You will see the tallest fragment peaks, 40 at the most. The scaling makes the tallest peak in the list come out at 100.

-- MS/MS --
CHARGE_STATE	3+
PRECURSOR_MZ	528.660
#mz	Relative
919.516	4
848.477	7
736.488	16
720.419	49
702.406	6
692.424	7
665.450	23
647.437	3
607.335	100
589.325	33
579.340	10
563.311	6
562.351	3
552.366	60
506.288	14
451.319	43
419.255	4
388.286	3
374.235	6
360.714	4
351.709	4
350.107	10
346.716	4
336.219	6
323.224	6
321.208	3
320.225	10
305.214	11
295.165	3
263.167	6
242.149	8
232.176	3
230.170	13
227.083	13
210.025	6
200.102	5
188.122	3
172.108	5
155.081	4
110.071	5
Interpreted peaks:
451.32 → y1
552.37 → y2
665.45 → y3
736.49 → y4
419.26 → b2
506.29 → b3
607.34 → b4
720.42 → b5
848.48 → b6
919.52 → b7
647.44 → y3-H2O
589.33 → b4-H2O
702.41 → b5-H2O
579.34 → a4
692.42 → a5
172.11 → internal QA-CO
200.10 → internal QA
242.15 → internal IQ
305.21 → intact tag
Matches:
- (+304.21)-GGSTIQALTK(+304.21) [secure, 99%]
PTMs: a TMTpro tag on the N-terminus and a TMTpro tag on K10
Molecular formula: C57[13C]14H124N14[15N]4O21
Matched intensity: 77%
Observed mass: 1582.958 Da
Residues whose order the peaks leave open: G1-G2

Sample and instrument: The peptides result from digestion with trypsin. The instrument used was Orbitrap Exploris 480. Fragment m/z values are singly charged equivalents where a charge could be assigned, and as recorded otherwise.